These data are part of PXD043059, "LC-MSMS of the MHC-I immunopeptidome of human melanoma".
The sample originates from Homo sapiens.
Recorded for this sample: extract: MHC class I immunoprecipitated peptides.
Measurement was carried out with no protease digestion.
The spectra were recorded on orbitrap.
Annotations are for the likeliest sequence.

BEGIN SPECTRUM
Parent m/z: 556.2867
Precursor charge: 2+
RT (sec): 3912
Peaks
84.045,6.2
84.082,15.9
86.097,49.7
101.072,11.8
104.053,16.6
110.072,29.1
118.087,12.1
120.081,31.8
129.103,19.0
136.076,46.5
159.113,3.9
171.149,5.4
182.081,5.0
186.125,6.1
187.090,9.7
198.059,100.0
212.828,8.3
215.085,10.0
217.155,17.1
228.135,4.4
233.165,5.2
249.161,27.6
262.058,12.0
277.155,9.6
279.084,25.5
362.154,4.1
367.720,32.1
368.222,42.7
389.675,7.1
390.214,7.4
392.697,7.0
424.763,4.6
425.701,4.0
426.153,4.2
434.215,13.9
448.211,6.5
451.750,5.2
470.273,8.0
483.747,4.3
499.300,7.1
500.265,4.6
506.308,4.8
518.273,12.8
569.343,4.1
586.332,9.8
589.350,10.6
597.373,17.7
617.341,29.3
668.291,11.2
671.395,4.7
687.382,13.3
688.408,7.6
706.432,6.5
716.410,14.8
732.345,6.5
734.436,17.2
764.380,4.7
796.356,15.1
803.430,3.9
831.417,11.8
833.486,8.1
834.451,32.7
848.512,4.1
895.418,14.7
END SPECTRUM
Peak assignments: 84.045 [Imm-Q-17] | 84.082 [Imm-K-17] | 101.072 [Imm-Q] | 104.053 [Imm-M] | 118.087 [y1] | 120.081 [Imm-F] | 215.085 [b2-64] | 217.155 [y2] | 279.084 [b2] | 362.154 [b3-64] | 389.675 [b7-18(2+)] | 426.153 [b3] | 448.211 [b8(2+)] | 668.291 [b6] | 796.356 [b7] | 831.417 [b8-64] | 833.486 [y8] | 895.418 [b8]
Putative peptide: MM[Oxidation]FGGKQVVV (75%) / M[Oxidation]MFGGKQVVV (25%)
The fragments leave the site open.
Protein match: Adenosylhomocysteinase 3 (AHCYL2, Q96HN2); Protein positions: 388-397; Protein's organism: Homo sapiens; Precursor neutral mass: 1110.559 Da
Probable second peptide in the scan: YLFTSPQRV, 2+, precursor 555.80. Ions: 277.155 [b2] | 499.300 [y4] | 586.332 [y5] | 687.382 [y6] | 834.451 [y7]